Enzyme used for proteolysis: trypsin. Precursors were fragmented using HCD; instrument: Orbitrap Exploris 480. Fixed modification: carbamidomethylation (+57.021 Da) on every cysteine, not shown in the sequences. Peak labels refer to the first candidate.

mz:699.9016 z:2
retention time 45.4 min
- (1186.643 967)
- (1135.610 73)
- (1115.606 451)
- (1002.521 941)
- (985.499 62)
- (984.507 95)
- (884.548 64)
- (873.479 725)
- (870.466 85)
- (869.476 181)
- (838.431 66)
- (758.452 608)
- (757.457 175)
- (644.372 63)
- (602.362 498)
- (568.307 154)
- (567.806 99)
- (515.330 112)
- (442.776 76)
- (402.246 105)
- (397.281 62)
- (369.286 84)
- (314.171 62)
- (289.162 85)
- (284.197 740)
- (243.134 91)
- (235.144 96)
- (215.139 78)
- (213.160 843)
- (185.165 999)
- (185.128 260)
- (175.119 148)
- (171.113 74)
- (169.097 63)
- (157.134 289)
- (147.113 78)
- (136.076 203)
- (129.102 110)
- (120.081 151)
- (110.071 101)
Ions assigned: 157.134 -> int. AL-CO, 171.113 -> int. VA, 175.119 -> y1, 185.128 -> int. AL, 185.165 -> a2, 213.160 -> b2, 215.139 -> int. LE-CO, 243.134 -> int. LE, 284.197 -> b3, 289.162 -> y2, 314.171 -> int. ALE, 369.286 -> a4, 397.281 -> b4, 402.246 -> y3, 515.330 -> y4, 602.362 -> y5, 758.452 -> y7, 873.479 -> y8, 984.507 -> y9-H2O, 985.499 -> y9-NH3, 1002.521 -> y9, 1115.606 -> y10, 1186.643 -> y11
Call: LVALEDGVSLLNR
Confidence in the match: 0.99
PTMs: none | Precursor mass error: +0.6 ppm | Bonds covered: 10 of 12